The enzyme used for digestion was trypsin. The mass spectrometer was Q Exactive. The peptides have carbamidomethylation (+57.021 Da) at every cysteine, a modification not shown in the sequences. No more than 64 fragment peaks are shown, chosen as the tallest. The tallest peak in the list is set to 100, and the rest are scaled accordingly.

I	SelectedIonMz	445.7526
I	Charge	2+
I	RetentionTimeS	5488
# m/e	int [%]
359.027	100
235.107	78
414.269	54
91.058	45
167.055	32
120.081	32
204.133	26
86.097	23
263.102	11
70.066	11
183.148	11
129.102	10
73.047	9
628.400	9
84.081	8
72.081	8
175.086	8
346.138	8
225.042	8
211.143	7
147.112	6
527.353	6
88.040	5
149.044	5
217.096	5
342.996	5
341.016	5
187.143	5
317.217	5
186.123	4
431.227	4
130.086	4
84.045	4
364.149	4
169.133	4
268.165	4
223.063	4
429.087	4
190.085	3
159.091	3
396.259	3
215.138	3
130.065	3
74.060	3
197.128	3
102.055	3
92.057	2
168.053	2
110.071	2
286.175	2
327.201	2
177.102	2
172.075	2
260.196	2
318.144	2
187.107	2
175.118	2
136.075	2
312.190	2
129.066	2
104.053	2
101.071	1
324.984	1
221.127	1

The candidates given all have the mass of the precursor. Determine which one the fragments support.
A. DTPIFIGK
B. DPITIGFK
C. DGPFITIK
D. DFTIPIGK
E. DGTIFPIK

DFTIPIGK, candidate D. Matched b and y ion counts: 3 for A, 1 for B, 2 for C, 8 for D and 2 for E.

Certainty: 99%
What each peak is: {"imm P": 70.066, "imm T": 74.060, "imm K-NH3": 84.081, "imm L/I": 86.097, "a1": 88.040, "imm F": 120.081, "y1-H2O": 129.102, "y1-NH3": 130.086, "y1": 147.112, "internal IP-CO": 183.148, "y2-H2O": 186.123, "y2-NH3": 187.107, "internal TI-CO": 187.143, "internal TI-H2O": 197.128, "y2": 204.133, "internal IP": 211.143, "internal TI": 215.138, "a2": 235.107, "b2": 263.102, "internal PIG": 268.165, "internal TIP": 312.190, "y3": 317.217, "b3-H2O": 346.138, "b3": 364.149, "y4-H2O": 396.259, "y4": 414.269, "y5": 527.353, "y6": 628.400}